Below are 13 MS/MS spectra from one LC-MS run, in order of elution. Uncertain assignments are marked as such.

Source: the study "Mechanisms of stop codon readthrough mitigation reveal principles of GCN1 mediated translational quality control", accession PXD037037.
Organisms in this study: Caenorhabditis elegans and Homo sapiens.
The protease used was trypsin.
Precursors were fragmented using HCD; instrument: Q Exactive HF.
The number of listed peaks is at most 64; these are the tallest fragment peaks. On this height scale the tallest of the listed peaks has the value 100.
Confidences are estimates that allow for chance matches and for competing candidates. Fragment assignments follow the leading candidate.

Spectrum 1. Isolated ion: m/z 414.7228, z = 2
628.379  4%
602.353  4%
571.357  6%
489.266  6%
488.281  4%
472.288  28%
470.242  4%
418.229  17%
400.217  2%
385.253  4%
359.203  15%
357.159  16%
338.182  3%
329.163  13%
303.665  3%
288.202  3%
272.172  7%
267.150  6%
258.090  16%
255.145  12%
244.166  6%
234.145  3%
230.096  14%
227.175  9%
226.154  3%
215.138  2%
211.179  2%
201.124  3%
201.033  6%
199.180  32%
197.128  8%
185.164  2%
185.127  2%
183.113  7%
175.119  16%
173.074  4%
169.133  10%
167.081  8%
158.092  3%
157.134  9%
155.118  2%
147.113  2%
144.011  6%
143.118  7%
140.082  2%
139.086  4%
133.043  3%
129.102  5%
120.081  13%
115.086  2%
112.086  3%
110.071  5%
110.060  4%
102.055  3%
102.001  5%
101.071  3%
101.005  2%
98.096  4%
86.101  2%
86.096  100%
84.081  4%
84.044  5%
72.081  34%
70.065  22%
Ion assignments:
175.119  y1
272.172  y2
359.203  y3
472.288  y4
197.128  b2
357.159  b3
470.242  b4
158.092  y1-NH3
255.145  y2-NH3
169.133  a2
329.163  a3
183.113  int(IS-H2O)
201.124  int(IS)
70.065  immonium P
86.096  immonium L/I
112.086  immonium R-NH3
133.043  immonium C(cam)
Rank 1: T(-h2o)LC(cam)ISPR
Posterior probability: 85%
Lower-ranked matches: anything else (15%)
Modified residues: dehydration on T1 and carbamidomethylation on C3; Calculated mass: 827.4324 Da; Stretches of unproven order: T1-L2

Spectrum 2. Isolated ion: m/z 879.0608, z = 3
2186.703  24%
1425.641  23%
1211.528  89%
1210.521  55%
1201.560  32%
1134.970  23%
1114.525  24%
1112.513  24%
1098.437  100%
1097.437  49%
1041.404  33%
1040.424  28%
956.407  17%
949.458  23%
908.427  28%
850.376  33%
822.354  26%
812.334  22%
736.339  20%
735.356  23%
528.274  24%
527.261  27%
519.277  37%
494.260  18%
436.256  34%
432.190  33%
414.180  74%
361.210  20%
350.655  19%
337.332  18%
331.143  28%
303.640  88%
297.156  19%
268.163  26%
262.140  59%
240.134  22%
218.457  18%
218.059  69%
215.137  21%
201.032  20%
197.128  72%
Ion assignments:
262.140  y2
361.210  y3
519.277  y5
735.356  y7
850.376  y8
949.458  y9
1112.513  y10
1040.424  y18^2+
268.163  b3
908.427  b9
331.143  int(GIC(cam))
Rank 1: GIPVMGHSEGIC(cam)HM(ox)YVDSEASVDK selected as M+1
Posterior probability: 85%
Lower-ranked matches: anything else (15%)
Modified residues: carbamidomethylation on C12 and oxidation on M14; Calculated mass: 2633.1560 Da; Stretches of unproven order: G1-P3, V4-G6, H7-E9, G10-M14, S18-E19, A20-S21, D23-K24

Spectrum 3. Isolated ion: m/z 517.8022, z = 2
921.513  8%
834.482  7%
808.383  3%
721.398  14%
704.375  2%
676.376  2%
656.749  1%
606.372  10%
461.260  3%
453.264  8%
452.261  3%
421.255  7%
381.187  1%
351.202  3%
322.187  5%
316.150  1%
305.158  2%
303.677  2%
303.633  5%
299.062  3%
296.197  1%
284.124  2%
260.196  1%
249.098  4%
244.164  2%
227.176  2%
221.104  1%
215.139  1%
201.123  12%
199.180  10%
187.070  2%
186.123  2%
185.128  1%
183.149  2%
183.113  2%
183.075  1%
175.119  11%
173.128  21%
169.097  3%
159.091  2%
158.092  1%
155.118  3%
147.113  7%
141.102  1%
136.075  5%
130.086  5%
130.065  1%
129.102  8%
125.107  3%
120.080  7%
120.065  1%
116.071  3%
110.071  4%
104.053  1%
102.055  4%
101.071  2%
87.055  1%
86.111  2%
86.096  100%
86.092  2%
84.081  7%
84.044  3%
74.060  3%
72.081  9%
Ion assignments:
175.119  y1
322.187  y2
421.255  y3
606.372  y4
721.398  y5
834.482  y6
921.513  y7
461.260  y7^2+
201.123  b2
158.092  y1-NH3
305.158  y2-NH3
704.375  y5-NH3
183.113  b2-H2O
296.197  b3-H2O
173.128  a2
316.150  int(SLD)
72.081  immonium V
86.096  immonium L/I
120.080  immonium F
Rank 1: LSLDK(cam)VFR
Posterior probability: 75%
Lower-ranked matches: anything else (25%)

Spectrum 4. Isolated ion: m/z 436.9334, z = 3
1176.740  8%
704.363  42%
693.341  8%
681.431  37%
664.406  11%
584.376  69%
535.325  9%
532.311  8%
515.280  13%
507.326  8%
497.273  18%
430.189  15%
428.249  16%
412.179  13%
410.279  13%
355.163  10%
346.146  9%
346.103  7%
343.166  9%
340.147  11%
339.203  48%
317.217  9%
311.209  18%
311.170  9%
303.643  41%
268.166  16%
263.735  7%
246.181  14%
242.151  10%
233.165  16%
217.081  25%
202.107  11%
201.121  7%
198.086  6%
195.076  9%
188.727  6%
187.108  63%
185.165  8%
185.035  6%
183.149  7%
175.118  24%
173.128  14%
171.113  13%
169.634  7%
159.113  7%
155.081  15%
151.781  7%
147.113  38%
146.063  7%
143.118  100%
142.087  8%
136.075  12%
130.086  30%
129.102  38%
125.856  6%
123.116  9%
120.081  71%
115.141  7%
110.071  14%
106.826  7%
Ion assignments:
147.113  y1
246.181  y2
317.217  y3
159.113  y3^2+
584.376  y6
681.431  y7
428.249  b3
515.280  b4
532.311  b10^2+
129.102  y1-H2O
130.086  y1-NH3
664.406  y7-NH3
142.087  b2-NH3^2+
497.273  b4-H2O
242.151  int(GLA)
268.166  int(PGL)
339.203  int(PGLA)
535.325  int(PPGLAV)
Rank 1: LK(cm)QSLPPGLAVK
Posterior probability: 70%
Lower-ranked matches: anything else (30%)

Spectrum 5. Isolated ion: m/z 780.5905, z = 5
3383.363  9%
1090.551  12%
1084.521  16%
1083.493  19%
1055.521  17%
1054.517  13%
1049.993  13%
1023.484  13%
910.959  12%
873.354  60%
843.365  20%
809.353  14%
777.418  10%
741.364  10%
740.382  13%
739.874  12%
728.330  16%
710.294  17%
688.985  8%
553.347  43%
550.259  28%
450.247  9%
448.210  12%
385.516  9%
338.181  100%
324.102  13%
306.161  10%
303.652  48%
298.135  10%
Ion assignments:
338.181  y2
550.259  y4
710.294  y5
873.354  y6
1083.493  y8
1049.993  y18^2+
324.102  int(YC(cam))
Rank 1: AVAFQNPQTHVIENLHAAAYRNALANPLYC(cam)PDYR selected as M+1
Posterior probability: 55%
Lower-ranked matches: anything else (45%)

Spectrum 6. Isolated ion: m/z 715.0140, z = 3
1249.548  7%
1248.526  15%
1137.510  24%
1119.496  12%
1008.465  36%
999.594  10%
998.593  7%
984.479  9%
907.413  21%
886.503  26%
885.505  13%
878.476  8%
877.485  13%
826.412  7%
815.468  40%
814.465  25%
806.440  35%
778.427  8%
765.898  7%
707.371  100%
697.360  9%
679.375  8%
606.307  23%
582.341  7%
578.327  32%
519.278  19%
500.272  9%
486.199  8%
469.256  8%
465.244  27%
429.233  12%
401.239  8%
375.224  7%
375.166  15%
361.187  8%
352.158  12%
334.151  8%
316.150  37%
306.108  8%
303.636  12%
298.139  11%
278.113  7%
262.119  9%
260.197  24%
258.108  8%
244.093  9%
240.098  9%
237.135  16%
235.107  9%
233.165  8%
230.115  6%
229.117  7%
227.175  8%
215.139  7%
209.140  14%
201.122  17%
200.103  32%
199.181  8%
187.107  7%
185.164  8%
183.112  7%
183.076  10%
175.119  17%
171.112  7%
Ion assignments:
175.119  y1
469.256  y3
582.341  y4
697.360  y5
826.412  y6
984.479  y8
240.098  b2-NH3
Rank 1: QQLQVTGDASESAEDIFFR selected as M+2
Posterior probability: 75%
Lower-ranked matches: Q(deam)QLQVTGDASESAEDIFFR selected as M+1 (5%); anything else (20%)

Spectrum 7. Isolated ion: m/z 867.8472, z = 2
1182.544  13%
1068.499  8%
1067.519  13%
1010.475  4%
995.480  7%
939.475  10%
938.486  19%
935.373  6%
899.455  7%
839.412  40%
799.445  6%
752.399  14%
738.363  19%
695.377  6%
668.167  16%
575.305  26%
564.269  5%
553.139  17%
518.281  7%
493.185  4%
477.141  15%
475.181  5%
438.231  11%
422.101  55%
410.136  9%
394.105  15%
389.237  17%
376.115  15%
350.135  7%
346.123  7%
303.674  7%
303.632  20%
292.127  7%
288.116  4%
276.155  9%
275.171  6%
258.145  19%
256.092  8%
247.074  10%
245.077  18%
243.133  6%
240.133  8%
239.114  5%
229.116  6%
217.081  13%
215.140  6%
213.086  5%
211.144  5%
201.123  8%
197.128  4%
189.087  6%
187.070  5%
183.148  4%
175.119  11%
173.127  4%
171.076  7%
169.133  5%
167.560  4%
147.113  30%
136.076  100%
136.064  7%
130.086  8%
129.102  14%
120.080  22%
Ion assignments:
147.113  y1
276.155  y2
389.237  y3
518.281  y4
575.305  y5
738.363  y6
839.412  y7
938.486  y8
1067.519  y9
1182.544  y10
422.101  b3
553.139  b4
668.167  b5
129.102  y1-H2O
130.086  y1-NH3
258.145  y2-H2O
394.105  a3
173.127  int(VT-CO)
187.070  int(GE)
201.123  int(VT)
215.140  int(EL-CO)
217.081  int(DE-CO)
229.116  int(EV)
243.133  int(EL)
245.077  int(DE)
247.074  int(MD)
350.135  int(YGE)
376.115  int(MDE)
410.136  int(DYM)
475.181  int(MDEV)
136.076  immonium Y
Rank 1: C(pyrocam)DYMDEVTYGELEK
Posterior probability: 70%
Lower-ranked matches: anything else (30%)

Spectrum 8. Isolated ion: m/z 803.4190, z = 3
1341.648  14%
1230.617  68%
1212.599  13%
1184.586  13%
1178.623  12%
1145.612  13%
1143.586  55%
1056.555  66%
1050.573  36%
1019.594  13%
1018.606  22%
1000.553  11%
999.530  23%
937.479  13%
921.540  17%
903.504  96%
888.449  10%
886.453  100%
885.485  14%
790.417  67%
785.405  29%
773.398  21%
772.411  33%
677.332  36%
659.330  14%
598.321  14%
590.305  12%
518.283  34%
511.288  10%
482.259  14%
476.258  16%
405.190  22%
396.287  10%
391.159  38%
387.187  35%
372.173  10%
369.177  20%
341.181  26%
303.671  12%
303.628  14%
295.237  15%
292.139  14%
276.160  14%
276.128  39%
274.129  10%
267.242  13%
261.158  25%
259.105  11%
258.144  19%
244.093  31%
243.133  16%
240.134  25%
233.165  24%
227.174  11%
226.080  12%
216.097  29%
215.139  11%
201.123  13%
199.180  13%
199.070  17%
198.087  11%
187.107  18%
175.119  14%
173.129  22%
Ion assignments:
276.160  y2
405.190  y3
518.283  y4
785.405  y7
886.453  y8
999.530  y9
1056.555  y10
1143.586  y11
1230.617  y12
292.139  b3
476.258  b5
590.305  b6
677.332  b7
790.417  b8
903.504  b9
1050.573  b10
1178.623  b11
258.144  y2-H2O
387.187  y3-H2O
1212.599  y12-H2O
1341.648  y13-NH3
274.129  b3-H2O
659.330  b7-H2O
772.411  b8-H2O
773.398  b8-NH3
885.485  b9-H2O
937.479  b19-NH3^2+
173.129  int(SI-CO)
198.087  int(QS-H2O)
199.070  int(TN(-nh3))
199.180  int(IL-CO)
201.123  int(SI)
215.139  int(LT)
216.097  int(QS)
227.174  int(IL)
233.165  int(LF-CO)
243.133  int(IE)
261.158  int(LF)
369.177  int(GLTN(-nh3))
372.173  int(IEE)
Rank 1: GPHLANSILFQSSGLTN(-nh3)GIIEEK
Posterior probability: 70%
Lower-ranked matches: anything else (30%)

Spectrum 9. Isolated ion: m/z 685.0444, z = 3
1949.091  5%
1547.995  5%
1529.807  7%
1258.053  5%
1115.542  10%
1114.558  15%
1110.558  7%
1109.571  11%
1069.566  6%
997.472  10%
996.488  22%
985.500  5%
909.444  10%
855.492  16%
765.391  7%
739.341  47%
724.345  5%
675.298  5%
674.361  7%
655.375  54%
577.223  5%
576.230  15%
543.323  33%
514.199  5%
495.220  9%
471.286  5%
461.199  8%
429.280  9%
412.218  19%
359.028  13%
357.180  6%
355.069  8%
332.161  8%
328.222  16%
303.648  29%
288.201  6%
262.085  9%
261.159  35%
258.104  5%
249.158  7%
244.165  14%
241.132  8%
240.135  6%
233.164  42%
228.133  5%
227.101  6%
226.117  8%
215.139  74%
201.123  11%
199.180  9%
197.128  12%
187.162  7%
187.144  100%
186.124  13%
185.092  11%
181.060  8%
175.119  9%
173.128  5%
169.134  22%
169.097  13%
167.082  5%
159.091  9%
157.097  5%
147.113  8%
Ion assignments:
147.113  y1
244.165  y2
429.280  y3
655.375  y5
765.391  y13^2+
215.139  b2
328.222  b3
855.492  b8
197.128  b2-H2O
187.144  a2
332.161  int(PSF)
412.218  int(PEK(cam))
461.199  int(PSFE)
576.230  int(PSFED)
675.298  int(PSFEDV)
Rank 1: TLLPVPSFEDVSIPEK(cam)PK
Posterior probability: 40%
Lower-ranked matches: anything else (60%)

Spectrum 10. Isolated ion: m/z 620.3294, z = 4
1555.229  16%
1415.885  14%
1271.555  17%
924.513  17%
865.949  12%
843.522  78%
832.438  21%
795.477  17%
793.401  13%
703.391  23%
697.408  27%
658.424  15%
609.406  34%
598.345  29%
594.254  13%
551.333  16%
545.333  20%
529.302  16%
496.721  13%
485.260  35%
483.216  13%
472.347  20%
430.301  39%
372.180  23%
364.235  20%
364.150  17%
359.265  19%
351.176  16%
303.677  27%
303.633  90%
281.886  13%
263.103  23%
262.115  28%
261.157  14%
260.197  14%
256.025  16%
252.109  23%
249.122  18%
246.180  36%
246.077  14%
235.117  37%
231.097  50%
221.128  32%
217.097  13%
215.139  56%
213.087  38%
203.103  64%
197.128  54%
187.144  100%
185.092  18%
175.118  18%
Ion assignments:
246.180  y2
359.265  y3
472.347  y4
609.406  y5
843.522  y7
215.139  b2
197.128  b2-H2O
187.144  a2
351.176  int(VHN)
364.150  int(TFD)
364.235  int(HII)
372.180  int(PHH)
485.260  int(IPHH)
598.345  int(PHHII)
Rank 1: LTETFDFVHNVMSIPHHIIVK selected as M+1
Posterior probability: 85%
Lower-ranked matches: anything else (15%)
Modified residues: none; Calculated mass: 2476.2937 Da; Stretches of unproven order: L1-T2, E3-I14, P15-H16, V20-K21

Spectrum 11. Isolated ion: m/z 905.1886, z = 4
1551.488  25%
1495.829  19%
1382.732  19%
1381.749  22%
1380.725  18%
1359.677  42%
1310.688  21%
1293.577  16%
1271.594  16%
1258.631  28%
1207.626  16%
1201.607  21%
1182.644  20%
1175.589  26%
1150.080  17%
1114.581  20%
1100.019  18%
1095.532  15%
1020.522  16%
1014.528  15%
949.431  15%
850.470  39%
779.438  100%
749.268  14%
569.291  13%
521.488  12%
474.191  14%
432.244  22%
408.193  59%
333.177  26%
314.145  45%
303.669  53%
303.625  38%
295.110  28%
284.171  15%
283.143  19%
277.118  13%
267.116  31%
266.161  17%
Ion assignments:
284.171  y2
569.291  y5
779.438  y7
850.470  y8
1114.581  y10
1201.607  y11
1258.631  y12
1359.677  y13
295.110  b2
408.193  b3
1020.522  b8
266.161  y2-H2O
333.177  y6-NH3^2+
1293.577  b23-H2O^2+
267.116  a2
277.118  int(EF)
Rank 1: M(ox)FILDRVEGDTC(cam)SLNEFTITGSTYAPIGEVHK selected as M+1
Posterior probability: 85%
Lower-ranked matches: anything else (15%)
Modified residues: oxidation on M1 and carbamidomethylation on C12; Calculated mass: 3615.7225 Da; Stretches of unproven order: M1-F2, L4-E8, G9-I19, T23-Y24, P26-I27, G28-V30, H31-K32

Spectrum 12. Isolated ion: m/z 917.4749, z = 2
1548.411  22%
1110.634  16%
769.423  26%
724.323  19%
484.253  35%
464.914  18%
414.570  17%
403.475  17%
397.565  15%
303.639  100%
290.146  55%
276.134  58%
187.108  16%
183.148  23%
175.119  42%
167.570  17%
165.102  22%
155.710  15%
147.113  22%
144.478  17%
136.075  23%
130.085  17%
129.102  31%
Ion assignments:
175.119  y1
290.146  y2
484.253  y4
769.423  y7
276.134  b2
724.323  b6
136.075  immonium Y
Rank 1: FQIGDYLDIAITPPN(deam)R
Posterior probability: 85%
Lower-ranked matches: anything else (15%)
Modified residues: deamidation on N15; Calculated mass: 1832.9309 Da; Stretches of unproven order: F1-Q2, I3-Y6, L7-I9, A10-T12

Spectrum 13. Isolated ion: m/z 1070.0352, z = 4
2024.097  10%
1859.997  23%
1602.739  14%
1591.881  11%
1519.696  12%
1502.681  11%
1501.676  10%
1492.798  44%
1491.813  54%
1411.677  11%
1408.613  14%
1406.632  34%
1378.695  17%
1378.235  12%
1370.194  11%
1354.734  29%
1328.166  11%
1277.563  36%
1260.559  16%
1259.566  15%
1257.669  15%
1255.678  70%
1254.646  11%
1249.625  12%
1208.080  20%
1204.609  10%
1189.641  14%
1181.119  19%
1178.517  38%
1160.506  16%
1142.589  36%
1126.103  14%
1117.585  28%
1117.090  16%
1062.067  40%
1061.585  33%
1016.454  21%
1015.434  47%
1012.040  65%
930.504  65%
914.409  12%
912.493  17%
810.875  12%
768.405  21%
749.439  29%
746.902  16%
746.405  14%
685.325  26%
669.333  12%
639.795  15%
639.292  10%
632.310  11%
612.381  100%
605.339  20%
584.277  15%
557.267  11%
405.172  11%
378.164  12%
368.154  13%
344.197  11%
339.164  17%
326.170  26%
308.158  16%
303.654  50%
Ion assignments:
612.381  y6
749.439  y7
912.493  y8
1142.589  y10
1255.678  y11
1354.734  y12
1491.813  y13
746.405  y13^2+
1859.997  y17
930.504  y17^2+
1012.040  y18^2+
1061.585  y19^2+
1126.103  y20^2+
1254.646  y22^2+
1328.166  y23^2+
1378.695  y24^2+
557.267  b5
685.325  b6
1015.434  b9
1178.517  b10
1277.563  b11
1406.632  b12
1519.696  b13
1117.090  y20-H2O^2+
1117.585  y20-NH3^2+
1181.119  y21-H2O^2+
1370.194  y24-NH3^2+
1160.506  b10-H2O
1259.566  b11-H2O
1260.559  b11-NH3
1501.676  b13-H2O
1502.681  b13-NH3
1602.739  b14-H2O
378.164  int(DYV)
405.172  int(FEQ)
584.277  int(PPNFQ)
605.339  int(PTAVHV)
746.902  y13^2+ isotope
Rank 1: TPPNFQSQDYVELTFEQQ(deam)VYPTAVHVLETYHPGAVIR selected as M+2
Posterior probability: 55%
Lower-ranked matches: TPPNFQSQDYVELTFEQQVYPTAVHVLETYHPGAVIR selected as M+3 (25%); TPPNFQSQDYVELTFEQ(deam)QVYPTAVHVLETYHPGAVIR selected as M+2 (10%)